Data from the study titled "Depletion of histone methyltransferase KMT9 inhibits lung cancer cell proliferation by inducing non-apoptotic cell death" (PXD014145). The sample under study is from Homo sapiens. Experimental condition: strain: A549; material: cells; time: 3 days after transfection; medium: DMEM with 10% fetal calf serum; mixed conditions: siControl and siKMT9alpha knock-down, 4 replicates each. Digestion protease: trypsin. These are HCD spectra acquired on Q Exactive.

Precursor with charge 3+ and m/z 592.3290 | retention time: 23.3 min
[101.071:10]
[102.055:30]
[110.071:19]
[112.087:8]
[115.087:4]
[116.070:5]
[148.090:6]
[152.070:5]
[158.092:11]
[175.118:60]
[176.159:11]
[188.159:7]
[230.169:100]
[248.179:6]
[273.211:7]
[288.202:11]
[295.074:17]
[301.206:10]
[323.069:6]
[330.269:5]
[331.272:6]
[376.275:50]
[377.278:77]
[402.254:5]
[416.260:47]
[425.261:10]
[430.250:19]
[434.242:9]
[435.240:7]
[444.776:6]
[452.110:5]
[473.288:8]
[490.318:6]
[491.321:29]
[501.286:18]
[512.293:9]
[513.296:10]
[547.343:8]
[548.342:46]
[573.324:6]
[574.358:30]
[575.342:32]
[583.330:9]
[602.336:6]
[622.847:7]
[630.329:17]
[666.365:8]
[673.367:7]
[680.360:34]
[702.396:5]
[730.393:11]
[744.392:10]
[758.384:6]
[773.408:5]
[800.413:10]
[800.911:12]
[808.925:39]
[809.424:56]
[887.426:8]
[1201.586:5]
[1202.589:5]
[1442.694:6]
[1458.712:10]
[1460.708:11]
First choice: [+229.1629]-AEAEQEK[+229.1629]DQLR
Confidence in the match: 99%
Formula: C69[13C]8H129N19[15N]2O26 | Calculated monoisotopic mass: 1773.9627 Da | Matched intensity: 43% | Bonds covered: 10 of 10 | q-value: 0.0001 | From protein: Optineurin (OPTN, Q96CV9) | Position in protein: 134-144 | Protein's organism: Homo sapiens | Observed mass: 1773.965 Da
Peaks accounted for: 230.169 -> tag ion | 175.118 -> y1 | 416.260 -> y3 | 680.360 -> b8++ | 102.055 -> immonium E | 430.250 -> b2 | 501.286 -> b3 | 630.329 -> b4 | 288.202 -> y2 | 730.393 -> a5 | 158.092 -> y1-NH3 | 301.206 -> b1 | 101.071 -> immonium Q | 744.392 -> b9++ | 887.426 -> b6 | 112.087 -> immonium R-NH3 | 473.288 -> a3 | 673.367 -> y9++ | 622.847 -> b7++ | 273.211 -> a1 | 573.324 -> y7++ | 758.384 -> b5 | 602.336 -> a4 | 444.776 -> y5++ | 402.254 -> a2